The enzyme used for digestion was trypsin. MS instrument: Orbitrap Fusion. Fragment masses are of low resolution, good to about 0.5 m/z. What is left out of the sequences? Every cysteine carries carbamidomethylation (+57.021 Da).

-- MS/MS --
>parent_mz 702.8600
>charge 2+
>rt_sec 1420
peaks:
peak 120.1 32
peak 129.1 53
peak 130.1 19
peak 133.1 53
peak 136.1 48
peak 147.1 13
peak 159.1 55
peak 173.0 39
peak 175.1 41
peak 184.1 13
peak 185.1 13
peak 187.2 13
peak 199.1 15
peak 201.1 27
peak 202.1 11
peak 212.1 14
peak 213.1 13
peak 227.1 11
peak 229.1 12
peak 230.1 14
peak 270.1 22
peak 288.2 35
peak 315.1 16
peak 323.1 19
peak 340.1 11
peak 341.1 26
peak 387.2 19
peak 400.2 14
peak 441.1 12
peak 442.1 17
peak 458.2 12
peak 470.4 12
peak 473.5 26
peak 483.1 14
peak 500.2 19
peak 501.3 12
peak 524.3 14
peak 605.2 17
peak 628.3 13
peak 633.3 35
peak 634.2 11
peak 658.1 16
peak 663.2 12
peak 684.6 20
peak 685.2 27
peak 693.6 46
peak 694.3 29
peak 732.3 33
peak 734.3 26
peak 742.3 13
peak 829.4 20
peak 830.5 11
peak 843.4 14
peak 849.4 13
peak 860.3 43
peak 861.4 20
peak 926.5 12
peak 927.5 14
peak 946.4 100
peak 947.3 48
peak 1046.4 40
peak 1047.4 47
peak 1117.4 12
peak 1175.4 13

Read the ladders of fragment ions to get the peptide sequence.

The neutral mass is 1403.705 Da for the 2+ precursor at m/z 702.8600.

Reading the y ions from the C-terminus, with water plus a proton (19.018) as the start:
y1 175.1: +156.1 = R
y2 288.2: +113.1 = L/I
y4 458.2: +170.0 = tentatively A + V, or G + L/I, order unknown
y5 605.2: +147.0 = F
y6 734.3: +129.1 = E
y7 849.4: +115.1 = D
y8 946.4: +97.0 = P
y9 1047.4: +101.0 = T
y10 1175.4: +128.0 = K/Q
Between the last y ion and the whole peptide (MH+): 229.3 = tentatively D + N, or K/Q + T, order unknown

From a start of one proton (1.007), the b ions read from the N-terminal end:
b2 230.1: +229.1 = tentatively D + N, or K/Q + T, order unknown
b? 1117.4: +887.3 = a gap that this step does not resolve
Subtract the last b ion from the whole peptide (MH+, less water): 269.3 = tentatively L/I + R, order unknown

From these steps alone: <229.1>(K/Q)TPDEF<170.0>LR. L is written for L/I.

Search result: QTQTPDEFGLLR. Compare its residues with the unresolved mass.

229.1: QT, 229.106 by calculation
170.0: GL, 170.106 by calculation
Whole peptide: calculated 1403.704 Da, measured 1403.705.

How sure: near certain
Fragment ions: y1+ 175.1; y2+ 288.2; y4+ 458.2; y5+ 605.2; y6+ 734.3; y7+ 849.4; y8+ 946.4; y9+ 1047.4; y9++ 524.3; y10+ 1175.4; b2+ 230.1; b10+ 1117.4; y2-H2O+ 270.1; b2-H2O+ 212.1; b3-H2O+ 340.1; b3-NH3+ 341.1; b4-NH3+ 442.1; b4-H2O+ or y4-NH3+ 441.1; prec-H2O++ 693.6; Imm-F 120.1